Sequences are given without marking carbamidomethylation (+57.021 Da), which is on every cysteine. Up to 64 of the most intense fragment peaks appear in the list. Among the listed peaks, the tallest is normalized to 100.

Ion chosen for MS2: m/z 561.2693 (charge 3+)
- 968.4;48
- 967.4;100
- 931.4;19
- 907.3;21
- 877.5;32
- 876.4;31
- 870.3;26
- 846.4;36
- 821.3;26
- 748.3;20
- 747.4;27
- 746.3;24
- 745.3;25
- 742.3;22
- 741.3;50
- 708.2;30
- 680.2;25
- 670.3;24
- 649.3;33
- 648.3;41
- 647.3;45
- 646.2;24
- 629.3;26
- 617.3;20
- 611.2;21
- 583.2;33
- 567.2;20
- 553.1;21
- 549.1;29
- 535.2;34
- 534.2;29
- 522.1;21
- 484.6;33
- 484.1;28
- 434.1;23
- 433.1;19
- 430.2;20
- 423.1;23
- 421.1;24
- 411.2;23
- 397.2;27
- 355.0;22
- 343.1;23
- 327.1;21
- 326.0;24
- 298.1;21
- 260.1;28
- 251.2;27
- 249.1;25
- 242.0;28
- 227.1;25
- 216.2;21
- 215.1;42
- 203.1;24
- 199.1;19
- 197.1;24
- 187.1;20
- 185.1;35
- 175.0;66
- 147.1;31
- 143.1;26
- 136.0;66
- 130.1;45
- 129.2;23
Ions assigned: 147.1 y1+ +K; 260.1 y2+ +L; 397.2 y3+ +H; 199.1 y3++; 583.2 y4+ +W; 670.3 y5+ +S; 741.3 y6+ +A; 967.4 y8+ +PE; 484.6 y8++; 203.1 b2+ +DS; 175.0 a2+; 242.0 b3-H2O+ or y2-H2O+; 742.3 y6+ isotope; 968.4 y8+ isotope
Putative IDs:
1) DSGINNNPEASWHLK: 99%
Mods: none | Theoretical neutral mass: 1680.7856 Da | Backbone bonds with an ion: 8 of 14 | Protein match: Pentapeptide repeat (Tery_4098, Q10XB8) | Residues: 5-19 | Organism: Trichodesmium erythraeum | Order not shown by the fragments: D1-S2, G3-N7, P8-E9

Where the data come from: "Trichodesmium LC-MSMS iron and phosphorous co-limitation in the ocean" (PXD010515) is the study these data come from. Biological source: Trichodesmium erythraeum IMS101. Sample details: strain: IMS101. Cleavage enzyme: trypsin. The experiment used Orbitrap Fusion as its mass spectrometer. Fragment tolerance: 0.5 m/z.